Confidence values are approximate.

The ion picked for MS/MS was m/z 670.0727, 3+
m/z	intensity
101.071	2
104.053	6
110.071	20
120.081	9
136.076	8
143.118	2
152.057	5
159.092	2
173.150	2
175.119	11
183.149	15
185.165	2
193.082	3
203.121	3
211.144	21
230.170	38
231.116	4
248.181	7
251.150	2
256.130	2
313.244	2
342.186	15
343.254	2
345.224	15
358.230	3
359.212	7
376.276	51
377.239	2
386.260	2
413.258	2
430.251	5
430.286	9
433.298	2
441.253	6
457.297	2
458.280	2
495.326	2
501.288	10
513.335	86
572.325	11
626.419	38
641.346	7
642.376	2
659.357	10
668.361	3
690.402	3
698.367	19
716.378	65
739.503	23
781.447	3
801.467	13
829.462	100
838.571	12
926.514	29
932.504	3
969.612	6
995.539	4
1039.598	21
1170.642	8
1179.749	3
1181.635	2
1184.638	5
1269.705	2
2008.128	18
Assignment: (+229.16)-EAAASGLPLMVIIHK(+229.16) (confidence 99%)
Modified residues: a TMT 6/10/11-plex tag on the N-terminus and a TMT 6/10/11-plex tag on K15
Calculated monoisotopic mass: 2007.1956 Da
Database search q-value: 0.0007
Protein match: Thioredoxin domain-containing protein 12 (TXNDC12, O95881)
Residues: 49-63
Labelled peaks: 104.05 Imm-M; 110.07 Imm-H; 183.15 internal-LP-CO; 203.12 internal-MV-CO; 211.14 internal-LP; 230.17 cleaved tag; 231.12 internal-MV; 251.15 internal-IH; 342.19 internal-PLM; 359.21 b1; 376.28 y1; 430.25 b2; 441.25 internal-PLMV; 495.33 y2-H2O; 501.29 b3; 513.34 y2; 572.33 b4; 626.42 y3; 641.35 b5-H2O; 659.36 b5; 698.37 b6-H2O; 716.38 b6; 739.50 y4; 801.47 a7; 829.46 b7; 838.57 y5; 926.51 b8; 969.61 y6; 1039.60 b9; 1170.64 b10; 1179.75 y8; 1269.71 b11

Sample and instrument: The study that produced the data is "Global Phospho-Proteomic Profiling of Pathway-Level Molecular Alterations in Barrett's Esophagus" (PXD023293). Material from Homo sapiens was analysed. Sample conditions: material: esophageal biopsy; multiplexed: Barrett's esophagus, paired adjacent normal and non-Barrett's control biopsies. Digestion protease: trypsin. Mass spectrometer used: Q Exactive HF-X. These are deconvoluted peaks, so an ion of higher charge, the precursor included, can appear at its 1+ m/z.